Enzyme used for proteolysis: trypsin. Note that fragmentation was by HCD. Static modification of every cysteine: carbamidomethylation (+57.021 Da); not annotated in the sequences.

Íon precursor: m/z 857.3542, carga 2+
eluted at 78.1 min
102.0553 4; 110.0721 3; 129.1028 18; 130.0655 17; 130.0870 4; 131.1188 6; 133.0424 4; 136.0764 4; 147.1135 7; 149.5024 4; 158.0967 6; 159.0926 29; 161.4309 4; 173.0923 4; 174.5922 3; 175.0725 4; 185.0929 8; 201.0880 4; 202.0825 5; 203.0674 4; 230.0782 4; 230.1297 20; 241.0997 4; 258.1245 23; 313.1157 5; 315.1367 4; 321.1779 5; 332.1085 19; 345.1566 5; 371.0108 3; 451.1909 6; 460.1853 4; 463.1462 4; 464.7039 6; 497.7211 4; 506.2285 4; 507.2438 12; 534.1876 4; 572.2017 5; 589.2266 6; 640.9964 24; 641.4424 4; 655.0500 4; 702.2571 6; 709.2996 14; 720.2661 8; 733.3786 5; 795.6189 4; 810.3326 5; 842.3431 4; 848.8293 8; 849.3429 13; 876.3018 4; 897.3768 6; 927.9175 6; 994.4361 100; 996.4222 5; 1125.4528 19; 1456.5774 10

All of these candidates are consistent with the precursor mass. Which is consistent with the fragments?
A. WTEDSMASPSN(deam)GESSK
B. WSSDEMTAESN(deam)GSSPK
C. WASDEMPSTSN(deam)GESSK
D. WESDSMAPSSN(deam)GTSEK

C, which is WASDEMPSTSN(deam)GESSK. Matched b and y ions by option: 4 for A, 1 for B, 13 for C and 2 for D.

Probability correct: 99%
Peak identities:
102.0553,immonium E
129.1028,y1-H2O
130.0870,y1-NH3
147.1135,y1
159.0926,immonium W
175.0725,int. SS
185.0929,int. PS
203.0674,int. SD
230.1297,a2
258.1245,b2
321.1779,y3
332.1085,int. SDE
345.1566,b3
460.1853,b4
497.7211,y10++
507.2438,y5
589.2266,b5
702.2571,b6-H2O
709.2996,y7
720.2661,b6
848.8293,parent-NH3++
897.3768,y9
994.4361,y10
1456.5774,y14